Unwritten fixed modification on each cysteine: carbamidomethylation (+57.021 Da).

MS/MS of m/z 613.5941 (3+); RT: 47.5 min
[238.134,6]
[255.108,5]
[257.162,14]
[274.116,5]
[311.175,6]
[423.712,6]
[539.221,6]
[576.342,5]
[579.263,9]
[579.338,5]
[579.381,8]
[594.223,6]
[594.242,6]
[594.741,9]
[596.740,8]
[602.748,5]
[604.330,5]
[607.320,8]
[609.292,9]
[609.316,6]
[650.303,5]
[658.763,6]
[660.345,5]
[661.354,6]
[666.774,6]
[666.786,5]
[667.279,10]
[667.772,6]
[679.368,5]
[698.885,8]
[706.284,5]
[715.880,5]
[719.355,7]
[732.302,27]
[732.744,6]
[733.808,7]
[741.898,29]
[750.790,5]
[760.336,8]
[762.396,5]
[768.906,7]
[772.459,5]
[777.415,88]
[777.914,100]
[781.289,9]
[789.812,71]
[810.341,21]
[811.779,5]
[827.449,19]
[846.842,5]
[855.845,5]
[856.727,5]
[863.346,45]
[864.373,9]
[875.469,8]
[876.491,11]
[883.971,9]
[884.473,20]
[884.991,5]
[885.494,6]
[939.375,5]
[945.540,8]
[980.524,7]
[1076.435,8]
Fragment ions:
  579.263 y4
  650.303 y5 +A
  810.341 y6 +C
  939.375 y7 +E
  1076.435 y8 +H
  602.748 y9^2 +Q
  666.786 y10^2 +Q
  732.302 y11^2 +M
  789.812 y12^2 +D
  863.346 y13^2 +F
  594.242 y9-17^2
  781.289 y12-17^2
Top candidate: LFDMQQHECAMSWR
Estimated confidence: 0.99
Modified residues: only the fixed ones
Elemental formula: C78H115N23O23S3
Calculated mass: 1837.7698 Da
Mass error: -5.1 ppm
Matched intensity: 27%
Cleavages seen: 10 of 13
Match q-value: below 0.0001
Source protein: WD repeat-containing protein 91 (WDR91, A4D1P6)
Observed mass: 1837.760 Da
Stretches of unproven order: M11-R14

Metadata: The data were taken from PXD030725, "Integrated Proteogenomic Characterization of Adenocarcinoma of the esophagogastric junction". The specimen is from Homo sapiens. Sample conditions: material: esophagogastric junction tissue. Digestion protease: trypsin. Recorded on autoflex.